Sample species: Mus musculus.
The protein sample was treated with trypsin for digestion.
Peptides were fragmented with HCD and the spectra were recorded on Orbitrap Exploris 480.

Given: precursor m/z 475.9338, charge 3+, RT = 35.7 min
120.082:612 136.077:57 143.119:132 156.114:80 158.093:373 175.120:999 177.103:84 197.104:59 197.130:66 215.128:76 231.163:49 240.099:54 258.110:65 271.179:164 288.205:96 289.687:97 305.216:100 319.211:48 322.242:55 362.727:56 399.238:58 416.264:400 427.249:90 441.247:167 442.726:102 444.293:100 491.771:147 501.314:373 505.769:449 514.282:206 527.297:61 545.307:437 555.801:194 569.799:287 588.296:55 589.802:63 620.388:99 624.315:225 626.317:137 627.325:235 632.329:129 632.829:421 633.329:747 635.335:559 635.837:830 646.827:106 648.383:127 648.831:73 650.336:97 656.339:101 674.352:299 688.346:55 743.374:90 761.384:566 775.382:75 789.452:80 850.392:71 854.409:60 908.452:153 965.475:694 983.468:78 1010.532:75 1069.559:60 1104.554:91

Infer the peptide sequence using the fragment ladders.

The precursor m/z of 475.9338 at charge 3+ translates to a neutral mass of 1424.780 Da.

From a start of water plus a proton (19.018), the y ions read from the C-terminal end:
y1 175.120: +156.102 = R
y2 288.205: +113.085 = L/I
y3 416.264: +128.059 = Q
y4 545.307: +129.043 = E
y5 674.352: +129.045 = E
y6 761.384: +87.032 = S
y7 908.452: +147.068 = F
y8 965.475: +57.023 = G
The gap from the last y ion to the whole peptide (MH+) is 460.31, which corresponds to R with the terminal +304.21

The spectrum is assigned to [TMTpro]-RGFSEEQLR, calculated mass 1424.770 Da. Caveat: nothing in these steps tells L from I.

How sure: 0.99
Annotated peaks: 120.082 [imm F] | 158.093 [y1-NH3] | 175.120 [y1] | 231.163 [b1 2+] | 240.099 [internal EQ-H2O] | 258.110 [internal EQ] | 271.179 [y2-NH3] | 288.205 [y2] | 305.216 [whole tag] | 399.238 [y3-NH3] | 416.264 [y3] | 441.247 [b5 2+] | 501.314 [b2-NH3] | 505.769 [b6 2+] | 527.297 [y4-H2O] | 545.307 [y4] | 569.799 [b7 2+] | 648.383 [b3-NH3] | 656.339 [y5-H2O] | 674.352 [y5] | 743.374 [y6-H2O] | 761.384 [y6] | 908.452 [y7] | 965.475 [y8] | 1010.532 [b6]